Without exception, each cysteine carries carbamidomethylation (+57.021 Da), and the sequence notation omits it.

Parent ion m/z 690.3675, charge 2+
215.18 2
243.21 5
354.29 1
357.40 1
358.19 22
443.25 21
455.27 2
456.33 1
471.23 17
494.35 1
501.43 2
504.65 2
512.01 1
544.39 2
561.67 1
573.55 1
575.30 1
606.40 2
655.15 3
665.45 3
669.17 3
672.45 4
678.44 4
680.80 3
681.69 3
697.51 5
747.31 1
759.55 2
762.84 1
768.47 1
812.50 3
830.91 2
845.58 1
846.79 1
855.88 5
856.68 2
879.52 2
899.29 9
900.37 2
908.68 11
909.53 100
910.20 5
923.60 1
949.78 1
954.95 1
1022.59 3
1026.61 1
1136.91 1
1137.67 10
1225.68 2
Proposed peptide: IEDIPDPVFAQK(+8)
How sure: near certain, 99%
Could also be: none
Modified residues: a heavy SILAC label on K12; Molecular formula: C57[13C]6H98N12[15N]2O20; Error: -1.4 ppm; Matched intensity: 70%; Backbone bonds with an ion: 8 of 11; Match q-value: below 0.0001; Measured neutral mass: 1378.720 Da
Peak annotations:
b2 243.21
y3 354.29
b3 358.19
a4 443.25
y8(2+) 455.27
b4 471.23
y4 501.43
b6-18 665.45
y6 697.51
y7 812.50
b8 879.52
y8 909.53
y9 1022.59
b9 1026.61
y10 1137.67
b11 1225.68

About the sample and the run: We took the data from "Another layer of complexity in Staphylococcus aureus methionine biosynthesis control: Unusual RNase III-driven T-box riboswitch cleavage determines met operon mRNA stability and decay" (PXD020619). Material from Staphylococcus aureus subsp. aureus str. Newman was analysed. Conditions of this sample: strain: Newman; material: cells; medium: chemically defined medium without methionine; treatment: methionine addition after methionine deprivation; dose: 10 mM methionine. For digestion, trypsin was used. The fragment scans are low resolution (about ±0.5 m/z).